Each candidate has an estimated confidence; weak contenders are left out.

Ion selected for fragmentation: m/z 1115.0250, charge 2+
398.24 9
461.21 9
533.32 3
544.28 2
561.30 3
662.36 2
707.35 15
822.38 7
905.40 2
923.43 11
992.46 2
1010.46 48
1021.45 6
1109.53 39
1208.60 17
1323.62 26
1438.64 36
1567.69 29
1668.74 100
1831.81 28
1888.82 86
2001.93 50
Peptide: (cam)-GILGYTEDDVVSTDFVGDNR
Estimated confidence: 0.65
Alternative assignments: another sequence or form (confidence 0.35)
Neutral mass: 2228.035 Da
Peak identities: 461.21: y4; 707.35: y6; 822.38: y7; 923.43: y8; 1010.46: y9; 1109.53: y10; 1208.60: y11; 1323.62: y12; 1438.64: y13; 1567.69: y14; 1668.74: y15; 1831.81: y16; 1888.82: y17; 2001.93: y18; 398.24: b4; 561.30: b5; 662.36: b6; 1021.45: b9; 905.40: y8-H2O; 992.46: y9-H2O

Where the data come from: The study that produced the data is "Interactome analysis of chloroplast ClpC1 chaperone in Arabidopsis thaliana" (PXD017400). The sample derives from Arabidopsis thaliana. Sample conditions: material: rosette leaf, StrepTactin affinity eluate. Proteolysis was carried out with trypsin. Instrument for these spectra: Q Exactive.